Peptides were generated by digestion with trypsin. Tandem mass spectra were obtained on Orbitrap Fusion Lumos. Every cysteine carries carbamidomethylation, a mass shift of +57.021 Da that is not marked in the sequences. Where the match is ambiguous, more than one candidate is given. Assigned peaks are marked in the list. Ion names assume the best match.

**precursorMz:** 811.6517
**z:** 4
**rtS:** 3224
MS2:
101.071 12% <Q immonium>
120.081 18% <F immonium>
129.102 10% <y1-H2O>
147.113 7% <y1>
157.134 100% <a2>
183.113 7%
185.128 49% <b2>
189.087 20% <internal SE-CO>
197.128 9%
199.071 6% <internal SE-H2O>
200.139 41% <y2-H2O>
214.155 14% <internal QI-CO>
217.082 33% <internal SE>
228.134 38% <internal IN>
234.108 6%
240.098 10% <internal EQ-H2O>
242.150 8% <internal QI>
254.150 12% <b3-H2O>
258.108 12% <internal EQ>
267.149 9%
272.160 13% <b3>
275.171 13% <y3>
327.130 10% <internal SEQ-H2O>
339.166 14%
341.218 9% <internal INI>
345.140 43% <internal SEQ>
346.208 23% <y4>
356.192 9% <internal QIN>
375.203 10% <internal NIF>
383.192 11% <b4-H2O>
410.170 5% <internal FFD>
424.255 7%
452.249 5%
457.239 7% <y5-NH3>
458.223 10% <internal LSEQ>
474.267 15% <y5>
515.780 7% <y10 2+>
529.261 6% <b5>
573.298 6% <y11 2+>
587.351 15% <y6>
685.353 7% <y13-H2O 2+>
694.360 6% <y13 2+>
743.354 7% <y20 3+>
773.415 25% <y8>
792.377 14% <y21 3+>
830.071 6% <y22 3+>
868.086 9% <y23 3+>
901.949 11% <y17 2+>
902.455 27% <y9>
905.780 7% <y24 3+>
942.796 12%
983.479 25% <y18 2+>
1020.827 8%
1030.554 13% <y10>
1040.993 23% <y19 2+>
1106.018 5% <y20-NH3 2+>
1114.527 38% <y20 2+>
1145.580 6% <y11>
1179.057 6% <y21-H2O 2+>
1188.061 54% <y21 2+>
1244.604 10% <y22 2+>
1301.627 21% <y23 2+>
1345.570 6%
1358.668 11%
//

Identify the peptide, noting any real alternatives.
#1 ALSEQINIFFDYSGRDLEDKEGEIQAGAK	near certain

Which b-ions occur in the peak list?
b2, b3 and b5.

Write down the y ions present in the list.
y1, y3, y4, y5, y6, y8, y9, y10, y11, y13, y17, y18, y19, y20, y21, y22, y23 and y24.